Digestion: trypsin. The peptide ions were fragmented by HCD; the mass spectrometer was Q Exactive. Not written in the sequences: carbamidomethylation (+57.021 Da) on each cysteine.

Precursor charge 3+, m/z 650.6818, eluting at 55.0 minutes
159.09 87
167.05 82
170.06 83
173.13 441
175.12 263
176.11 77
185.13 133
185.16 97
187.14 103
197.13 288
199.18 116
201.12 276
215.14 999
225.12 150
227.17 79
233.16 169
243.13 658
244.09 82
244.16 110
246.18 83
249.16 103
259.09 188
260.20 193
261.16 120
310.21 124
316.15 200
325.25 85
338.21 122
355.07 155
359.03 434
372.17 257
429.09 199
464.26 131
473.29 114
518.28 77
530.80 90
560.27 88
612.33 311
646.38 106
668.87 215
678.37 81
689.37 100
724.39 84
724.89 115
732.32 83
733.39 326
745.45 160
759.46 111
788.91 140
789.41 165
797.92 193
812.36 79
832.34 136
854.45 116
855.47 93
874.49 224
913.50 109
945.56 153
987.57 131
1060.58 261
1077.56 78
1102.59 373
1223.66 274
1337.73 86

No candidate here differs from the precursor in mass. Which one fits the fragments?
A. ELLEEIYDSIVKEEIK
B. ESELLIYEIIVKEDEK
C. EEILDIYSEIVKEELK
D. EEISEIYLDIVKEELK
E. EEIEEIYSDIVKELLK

Option A.

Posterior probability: 0.99
Annotation: 173.13 int. SI-CO | 199.18 int. LL-CO | 201.12 int. SI | 215.14 a2 | 225.12 b2-H2O | 227.17 int. LL | 243.13 b2 | 259.09 int. EE | 260.20 y2 | 316.15 int. DSI | 338.21 b3-H2O | 372.17 int. LEE | 473.29 y8^2+ | 518.28 y4 | 530.80 y9^2+ | 612.33 y10^2+ | 646.38 y5 | 668.87 y11^2+ | 724.39 y12-H2O^2+ | 724.89 y12-NH3^2+ | 733.39 y12^2+ | 745.45 y6 | 788.91 y13-H2O^2+ | 789.41 y13-NH3^2+ | 797.92 y13^2+ | 854.45 y14^2+ | 945.56 y8 | 1060.58 y9 | 1223.66 y10